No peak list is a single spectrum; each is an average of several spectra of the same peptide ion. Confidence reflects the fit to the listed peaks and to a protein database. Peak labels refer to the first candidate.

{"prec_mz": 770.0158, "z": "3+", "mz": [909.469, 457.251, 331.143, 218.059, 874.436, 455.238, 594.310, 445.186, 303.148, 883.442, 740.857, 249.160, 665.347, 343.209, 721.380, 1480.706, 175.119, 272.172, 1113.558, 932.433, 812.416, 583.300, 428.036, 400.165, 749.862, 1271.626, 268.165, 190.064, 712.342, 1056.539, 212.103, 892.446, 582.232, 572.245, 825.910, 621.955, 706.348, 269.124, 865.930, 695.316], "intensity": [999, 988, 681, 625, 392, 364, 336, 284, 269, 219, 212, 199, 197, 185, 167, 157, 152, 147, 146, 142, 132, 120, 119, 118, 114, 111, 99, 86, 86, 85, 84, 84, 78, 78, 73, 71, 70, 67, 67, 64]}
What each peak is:
- 175.12: y1 +R
- 457.25: y4 +PAN
- 594.31: y5 +H
- 665.35: y6 +A
- 812.42: y7 +F
- 909.47: y8 +P
- 455.24: y8^2
- 1056.54: y9 +F
- 1113.56: y10 +G
- 1271.63: y12 +GT
- 932.43: y18^2
- 218.06: b2 +C[Carbamidomethyl]G
- 331.14: b3 +I
- 445.19: b4 +N
- 712.34: b7 +PGL
- 892.45: y8-NH3
- 706.35: y14-H3PO4^2
- 749.86: y15-H3PO4^2
- 883.44: y18-H3PO4^2
- 582.23: b6-NH3
- 695.32: b7-NH3
- 190.06: a2
- 303.15: a3
- 212.10: int. NP
- 268.17: int. PGL
- 269.12: int. NPG
Best match: C[Carbamidomethyl]GINPGLSS[Phospho]AGTGFPFAHPANR (80%); alternatively C[Carbamidomethyl]GINPGLS[Phospho]SAGTGFPFAHPANR (10%); alternatively C[Carbamidomethyl]GINPGLSSAGT[Phospho]GFPFAHPANR (5%)
From protein: G/U mismatch-specific DNA glycosylase (mug, P0A9H1)
Residues: 15-36
Species: Escherichia coli

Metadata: The material is from Escherichia coli. Precursors were fragmented using HCD.